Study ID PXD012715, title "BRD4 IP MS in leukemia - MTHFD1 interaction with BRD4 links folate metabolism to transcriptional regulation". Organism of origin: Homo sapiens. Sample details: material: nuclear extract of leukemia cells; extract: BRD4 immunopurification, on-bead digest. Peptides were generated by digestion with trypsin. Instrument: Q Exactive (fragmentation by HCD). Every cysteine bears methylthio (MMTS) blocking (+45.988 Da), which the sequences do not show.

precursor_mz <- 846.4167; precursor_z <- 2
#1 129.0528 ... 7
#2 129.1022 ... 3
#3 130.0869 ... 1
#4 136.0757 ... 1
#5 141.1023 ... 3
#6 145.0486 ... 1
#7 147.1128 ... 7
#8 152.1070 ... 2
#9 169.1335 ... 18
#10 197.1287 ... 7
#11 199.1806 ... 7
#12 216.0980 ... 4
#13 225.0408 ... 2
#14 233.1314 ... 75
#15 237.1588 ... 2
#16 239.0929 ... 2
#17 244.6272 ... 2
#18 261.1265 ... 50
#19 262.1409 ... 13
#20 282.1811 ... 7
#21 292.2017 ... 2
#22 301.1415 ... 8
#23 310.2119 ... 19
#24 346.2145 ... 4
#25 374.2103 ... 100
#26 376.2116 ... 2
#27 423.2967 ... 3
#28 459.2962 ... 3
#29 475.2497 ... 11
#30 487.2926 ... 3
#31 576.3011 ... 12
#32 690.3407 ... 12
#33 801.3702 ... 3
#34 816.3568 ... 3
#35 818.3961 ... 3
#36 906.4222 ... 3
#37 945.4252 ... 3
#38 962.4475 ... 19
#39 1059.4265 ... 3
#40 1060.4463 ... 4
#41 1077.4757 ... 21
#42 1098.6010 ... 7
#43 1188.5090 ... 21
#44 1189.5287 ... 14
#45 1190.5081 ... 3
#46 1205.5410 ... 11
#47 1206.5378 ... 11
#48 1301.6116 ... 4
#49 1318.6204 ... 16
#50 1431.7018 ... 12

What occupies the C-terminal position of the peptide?
K (lysine).

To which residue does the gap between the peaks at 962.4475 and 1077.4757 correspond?
It works out to 115.0282, which fits aspartate (D) (residue mass 115.0269).

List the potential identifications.
M(ox)ILIQDGSQNTNVDK [very high, 99%]

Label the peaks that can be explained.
{"129.1022": "y1-H2O", "130.0869": "y1-NH3", "147.1128": "y1", "197.1287": "b2-CH4SO", "216.0980": "internal-SQ", "233.1314": "a2", "261.1265": "b2", "262.1409": "y2", "310.2119": "b3-CH4SO", "346.2145": "a3", "374.2103": "b3", "423.2967": "b4-CH4SO", "459.2962": "a4", "475.2497": "y4", "487.2926": "b4", "576.3011": "y5", "690.3407": "y6", "801.3702": "y7-NH3", "818.3961": "y7", "945.4252": "y9-NH3", "962.4475": "y9", "1060.4463": "y10-NH3", "1077.4757": "y10", "1188.5090": "y11-NH3", "1205.5410": "y11", "1206.5378": "y11 isotope", "1301.6116": "y12-NH3", "1318.6204": "y12", "1431.7018": "y13"}

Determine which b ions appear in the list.
b2, b3 and b4.

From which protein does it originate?
Far upstream element-binding protein 2 (KHSRP, Q92945), residues 267 to 281.

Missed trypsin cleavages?
None present.